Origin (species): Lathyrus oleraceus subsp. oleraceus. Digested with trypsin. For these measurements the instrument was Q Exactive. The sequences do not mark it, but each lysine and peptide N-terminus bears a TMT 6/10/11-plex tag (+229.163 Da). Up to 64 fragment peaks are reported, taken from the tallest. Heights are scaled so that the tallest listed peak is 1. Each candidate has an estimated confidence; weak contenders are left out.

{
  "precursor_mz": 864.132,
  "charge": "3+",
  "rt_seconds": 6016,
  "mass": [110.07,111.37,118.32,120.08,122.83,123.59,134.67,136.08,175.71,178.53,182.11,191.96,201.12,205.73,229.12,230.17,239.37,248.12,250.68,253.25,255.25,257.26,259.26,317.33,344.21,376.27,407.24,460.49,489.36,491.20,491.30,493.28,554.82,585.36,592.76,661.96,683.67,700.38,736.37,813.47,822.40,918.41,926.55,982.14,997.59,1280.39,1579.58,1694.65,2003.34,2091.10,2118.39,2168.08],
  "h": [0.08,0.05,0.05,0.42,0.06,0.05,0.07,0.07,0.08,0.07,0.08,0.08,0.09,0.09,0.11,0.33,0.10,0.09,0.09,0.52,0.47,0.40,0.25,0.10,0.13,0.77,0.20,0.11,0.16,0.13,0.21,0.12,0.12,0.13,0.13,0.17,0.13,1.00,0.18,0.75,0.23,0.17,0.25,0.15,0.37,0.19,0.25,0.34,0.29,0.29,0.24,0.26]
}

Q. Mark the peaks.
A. 376.27 -> y1 +K; 491.30 -> y2 +D; 822.40 -> y5 +SED; 344.21 -> b1 +N; 585.36 -> b3 +LQ; 700.38 -> b4 +D; 813.47 -> b5 +I; 926.55 -> b6 +I; 997.59 -> b7 +A; 230.17 -> tag ion

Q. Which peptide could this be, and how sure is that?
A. NLQDIIAILGMDELSEDDK
Estimated probability: 99%